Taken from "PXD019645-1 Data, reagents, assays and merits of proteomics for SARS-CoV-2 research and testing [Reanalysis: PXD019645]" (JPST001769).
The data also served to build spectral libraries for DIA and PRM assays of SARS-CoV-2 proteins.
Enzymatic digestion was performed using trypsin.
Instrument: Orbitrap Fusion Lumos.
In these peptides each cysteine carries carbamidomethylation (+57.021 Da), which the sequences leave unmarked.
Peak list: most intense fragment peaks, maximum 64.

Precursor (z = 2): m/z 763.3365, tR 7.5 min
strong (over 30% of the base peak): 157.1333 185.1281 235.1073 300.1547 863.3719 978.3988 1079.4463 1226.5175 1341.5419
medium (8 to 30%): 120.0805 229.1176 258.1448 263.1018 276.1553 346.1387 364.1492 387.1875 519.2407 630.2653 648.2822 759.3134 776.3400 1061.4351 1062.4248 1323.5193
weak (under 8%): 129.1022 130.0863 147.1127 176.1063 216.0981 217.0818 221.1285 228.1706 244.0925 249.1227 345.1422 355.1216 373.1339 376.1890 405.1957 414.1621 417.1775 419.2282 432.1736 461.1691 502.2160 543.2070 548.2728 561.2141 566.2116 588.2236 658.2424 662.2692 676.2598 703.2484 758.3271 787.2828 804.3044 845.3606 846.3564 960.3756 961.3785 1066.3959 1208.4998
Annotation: {"imm F": 120.0805, "y(1)-H2O": 129.1022, "y(1)-NH3": 130.0863, "y(1)": 147.1127, "a(2)": 157.1333, "b(2)": 185.1281, "SQ internal": 216.0981, "TD internal": 217.0818, "FT-CO internal": 221.1285, "LD internal": 229.1176, "DF-CO internal": 235.1073, "EN internal": 244.0925, "FT internal": 249.1227, "y(2)-H2O": 258.1448, "DF internal": 263.1018, "y(2)": 276.1553, "b(3)": 300.1547, "SQE internal": 345.1422, "DFT-H2O internal": 346.1387, "ENE-H2O internal": 355.1216, "DFT internal": 364.1492, "ENE internal": 373.1339, "LDF internal": 376.1890, "y(3)-H2O": 387.1875, "y(3)": 405.1957, "TDSQ internal": 432.1736, "y(4)-NH3": 502.2160, "y(4)": 519.2407, "b(5)": 548.2728, "y(5)-H2O": 630.2653, "y(5)": 648.2822, "y(11)-H2O 2+": 662.2692, "y(6)-H2O": 758.3271, "y(6)-NH3": 759.3134, "y(6)": 776.3400, "y(7)-H2O": 845.3606, "y(7)": 863.3719, "y(8)-NH3": 961.3785, "y(8)": 978.3988, "y(9)-H2O": 1061.4351, "y(9)-NH3": 1062.4248, "y(9)": 1079.4463, "y(10)-H2O": 1208.4998, "y(10)": 1226.5175, "y(11)-H2O": 1323.5193, "y(11)": 1341.5419}
Putative peptide: ALDFTDSQENEEK
Probability correct: 0.99
Chemical formula: C63H96N16O28 | Calculated mass: 1524.6580 Da | Intensity explained: 92% | Neutral mass: 1524.658 Da | Residues the ladder does not order: A1-L2